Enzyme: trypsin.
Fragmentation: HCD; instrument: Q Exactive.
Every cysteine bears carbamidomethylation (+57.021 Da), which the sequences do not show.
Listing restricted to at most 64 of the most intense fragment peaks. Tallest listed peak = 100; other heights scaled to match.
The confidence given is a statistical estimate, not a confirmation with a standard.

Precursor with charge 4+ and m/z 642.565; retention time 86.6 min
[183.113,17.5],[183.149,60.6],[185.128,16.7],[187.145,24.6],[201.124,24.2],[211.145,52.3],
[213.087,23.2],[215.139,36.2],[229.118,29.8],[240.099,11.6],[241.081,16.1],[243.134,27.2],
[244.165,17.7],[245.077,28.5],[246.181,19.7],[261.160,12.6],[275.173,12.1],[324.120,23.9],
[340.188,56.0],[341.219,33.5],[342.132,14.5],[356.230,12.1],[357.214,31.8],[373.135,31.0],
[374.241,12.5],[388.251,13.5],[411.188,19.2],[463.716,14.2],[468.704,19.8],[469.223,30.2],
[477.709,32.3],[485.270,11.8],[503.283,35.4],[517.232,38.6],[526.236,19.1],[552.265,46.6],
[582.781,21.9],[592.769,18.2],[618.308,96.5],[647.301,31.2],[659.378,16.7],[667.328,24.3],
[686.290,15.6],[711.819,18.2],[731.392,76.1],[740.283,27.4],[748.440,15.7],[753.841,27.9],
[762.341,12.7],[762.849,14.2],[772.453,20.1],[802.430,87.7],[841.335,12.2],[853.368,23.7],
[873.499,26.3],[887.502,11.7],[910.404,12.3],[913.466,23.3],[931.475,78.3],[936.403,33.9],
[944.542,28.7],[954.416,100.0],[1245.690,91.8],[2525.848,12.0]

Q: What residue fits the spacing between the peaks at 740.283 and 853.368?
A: The spacing of 113.085 matches leucine or isoleucine (L/I), whose residue mass is 113.084.

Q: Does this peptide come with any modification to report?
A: None.

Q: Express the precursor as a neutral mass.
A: Computed: 2566.231 Da. Method: (m/z − 1.00728) × 4.

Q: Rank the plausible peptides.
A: HKDEDDLTPLEETLEALDEQVK
Match probability: 99%

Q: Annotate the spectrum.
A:
183.15: int PL-28
185.13: int AL
187.15: int LT-28
201.12: int DL-28
211.15: int PL
215.14: int LT
229.12: int DL
243.13: int LE
245.08: int DE
246.18: y2
340.19: int PLE
356.23: y3-18
357.21: y3-17
373.14: int DEQ
374.24: y3
468.70: b8-18(2+)
477.71: b8(2+)
485.27: y4-18
503.28: y4
517.23: b9-18(2+)
526.24: b9(2+)
582.78: b10(2+)
618.31: y5
647.30: b11(2+)
711.82: b12(2+)
731.39: y6
740.28: b6
753.84: b13-17(2+)
762.34: b13(2+)
762.85: b13(2+) 13C
802.43: y7
853.37: b7
910.40: b16-17(2+)
913.47: y8-18
931.48: y8
936.40: b8-18
954.42: b8

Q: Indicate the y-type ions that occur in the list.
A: y2, y3, y4, y5, y6, y7 and y8.

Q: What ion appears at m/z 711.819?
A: Assignment for m/z 711.819: b12(2+), i.e. the first 12 residues (HKDEDDLTPLEE), charge 2+.

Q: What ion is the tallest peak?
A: That peak, m/z 954.416, is b8: the first 8 residues (HKDEDDLT), charge 1+.